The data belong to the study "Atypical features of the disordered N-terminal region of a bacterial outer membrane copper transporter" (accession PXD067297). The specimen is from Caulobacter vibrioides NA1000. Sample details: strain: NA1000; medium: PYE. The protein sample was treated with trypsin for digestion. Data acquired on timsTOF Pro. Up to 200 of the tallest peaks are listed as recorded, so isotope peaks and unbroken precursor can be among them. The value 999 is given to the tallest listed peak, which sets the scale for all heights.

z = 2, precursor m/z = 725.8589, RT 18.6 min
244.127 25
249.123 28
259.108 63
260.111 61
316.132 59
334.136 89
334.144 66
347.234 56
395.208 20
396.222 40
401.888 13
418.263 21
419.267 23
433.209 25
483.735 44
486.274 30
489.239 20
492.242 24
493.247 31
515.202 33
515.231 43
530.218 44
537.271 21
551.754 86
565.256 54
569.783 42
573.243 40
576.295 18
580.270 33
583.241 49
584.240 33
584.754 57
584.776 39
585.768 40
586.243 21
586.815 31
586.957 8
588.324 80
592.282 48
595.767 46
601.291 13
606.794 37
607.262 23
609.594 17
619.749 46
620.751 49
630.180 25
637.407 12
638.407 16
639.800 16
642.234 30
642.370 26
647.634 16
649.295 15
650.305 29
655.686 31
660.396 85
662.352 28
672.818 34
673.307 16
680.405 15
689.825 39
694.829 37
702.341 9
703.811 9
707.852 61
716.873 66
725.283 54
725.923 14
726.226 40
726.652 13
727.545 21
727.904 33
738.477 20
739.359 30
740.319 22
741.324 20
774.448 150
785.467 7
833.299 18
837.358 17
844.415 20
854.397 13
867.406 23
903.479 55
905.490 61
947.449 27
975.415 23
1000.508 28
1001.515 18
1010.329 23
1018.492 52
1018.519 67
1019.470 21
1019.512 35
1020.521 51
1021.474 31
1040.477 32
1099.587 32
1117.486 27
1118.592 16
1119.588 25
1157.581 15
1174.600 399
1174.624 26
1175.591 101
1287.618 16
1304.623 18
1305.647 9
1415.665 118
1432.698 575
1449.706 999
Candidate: EFGVDENGK(cam)ATVK
Assignment confidence: medium
Measured neutral mass: 1449.703 Da
Annotation:
mz,ion
249.123,a2
259.108,b2-H2O
316.132,b3-H2O
334.136,b3
347.234,y3
418.263,y4
433.209,b4
530.218,b5-H2O
660.396,y6
774.448,y7
903.479,y8
1000.508,y9-H2O
1001.515,y9-H2O iso1
1018.519,y9
1099.587,y10-H2O
1157.581,y11-NH3
1174.600,y11
1304.623,b12